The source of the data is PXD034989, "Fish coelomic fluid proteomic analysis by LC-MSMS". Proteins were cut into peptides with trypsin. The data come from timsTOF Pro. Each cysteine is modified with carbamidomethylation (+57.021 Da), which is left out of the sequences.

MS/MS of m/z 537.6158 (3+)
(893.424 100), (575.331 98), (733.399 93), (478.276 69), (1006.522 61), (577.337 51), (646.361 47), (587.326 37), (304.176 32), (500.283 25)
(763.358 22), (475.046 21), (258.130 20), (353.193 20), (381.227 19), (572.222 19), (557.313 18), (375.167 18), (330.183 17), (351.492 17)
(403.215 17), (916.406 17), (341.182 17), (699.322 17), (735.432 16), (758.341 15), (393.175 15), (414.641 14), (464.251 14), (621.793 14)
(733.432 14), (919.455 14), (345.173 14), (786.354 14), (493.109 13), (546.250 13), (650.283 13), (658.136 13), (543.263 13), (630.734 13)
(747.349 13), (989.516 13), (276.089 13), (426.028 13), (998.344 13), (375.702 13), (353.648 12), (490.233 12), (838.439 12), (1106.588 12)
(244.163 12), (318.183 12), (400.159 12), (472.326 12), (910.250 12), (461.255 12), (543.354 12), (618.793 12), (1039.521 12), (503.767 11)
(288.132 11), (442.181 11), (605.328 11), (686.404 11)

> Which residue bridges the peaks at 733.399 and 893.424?
The gap comes to 160.025. The residue that fits is cysteine (C) with carbamidomethylation, residue mass 160.031.

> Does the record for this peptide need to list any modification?
None to report.

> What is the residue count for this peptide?
Number of residues: 15.

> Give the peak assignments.
244.163 y2 +PK, 381.227 y3 +H, 478.276 y4 +P, 575.331 y5 +P, 646.361 y6 +A, 733.399 y7 +S, 893.424 y8 +C, 1006.522 y9 +I, 503.767 y9++, 605.328 b6, 461.255 y4-NH3, 587.326 b6-H2O, 577.337 a6, 393.175 SGFT internal

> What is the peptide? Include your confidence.
LSGFTVICSAPPHPK (confidence 99%)

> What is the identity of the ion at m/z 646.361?
mz=646.361; ion=y6; description=the last 6 residues (APPHPK), charge 1+